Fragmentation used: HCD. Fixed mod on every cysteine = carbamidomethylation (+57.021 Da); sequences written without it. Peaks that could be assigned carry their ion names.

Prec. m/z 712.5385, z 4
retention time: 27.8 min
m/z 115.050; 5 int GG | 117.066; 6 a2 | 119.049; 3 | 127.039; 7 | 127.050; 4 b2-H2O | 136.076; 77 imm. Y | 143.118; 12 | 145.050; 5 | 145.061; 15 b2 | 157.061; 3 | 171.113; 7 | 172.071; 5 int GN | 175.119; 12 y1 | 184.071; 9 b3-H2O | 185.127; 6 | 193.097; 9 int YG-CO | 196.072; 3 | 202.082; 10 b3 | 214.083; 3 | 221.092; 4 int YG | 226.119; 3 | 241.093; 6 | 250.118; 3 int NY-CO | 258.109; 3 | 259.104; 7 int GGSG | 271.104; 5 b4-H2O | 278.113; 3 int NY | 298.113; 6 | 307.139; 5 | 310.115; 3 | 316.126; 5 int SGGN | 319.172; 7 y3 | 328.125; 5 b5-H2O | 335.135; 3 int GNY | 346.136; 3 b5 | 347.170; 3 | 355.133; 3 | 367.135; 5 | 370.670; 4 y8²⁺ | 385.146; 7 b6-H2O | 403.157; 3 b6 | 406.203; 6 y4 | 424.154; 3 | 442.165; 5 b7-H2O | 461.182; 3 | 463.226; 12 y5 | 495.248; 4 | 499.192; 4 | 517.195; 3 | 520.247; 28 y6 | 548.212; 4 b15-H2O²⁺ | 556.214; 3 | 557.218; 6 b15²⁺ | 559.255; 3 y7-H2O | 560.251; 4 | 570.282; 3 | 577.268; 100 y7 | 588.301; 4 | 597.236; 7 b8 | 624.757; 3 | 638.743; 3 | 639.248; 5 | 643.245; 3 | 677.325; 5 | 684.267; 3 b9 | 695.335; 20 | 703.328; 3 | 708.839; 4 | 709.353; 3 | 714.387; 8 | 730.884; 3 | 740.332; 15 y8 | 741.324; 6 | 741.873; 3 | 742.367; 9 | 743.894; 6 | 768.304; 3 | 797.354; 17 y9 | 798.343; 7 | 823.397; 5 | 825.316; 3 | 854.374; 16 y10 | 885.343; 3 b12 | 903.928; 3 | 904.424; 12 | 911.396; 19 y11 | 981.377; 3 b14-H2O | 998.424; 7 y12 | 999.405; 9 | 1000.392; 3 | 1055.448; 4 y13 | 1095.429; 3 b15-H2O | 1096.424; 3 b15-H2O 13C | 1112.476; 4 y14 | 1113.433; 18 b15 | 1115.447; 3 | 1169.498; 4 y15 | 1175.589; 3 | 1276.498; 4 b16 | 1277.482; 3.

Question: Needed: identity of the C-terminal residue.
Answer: Arginine [R].

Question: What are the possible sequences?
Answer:
1) SGGSGGGHSGGSGGNYGGGSGSGGGSGGGYGGGSGSR 0.99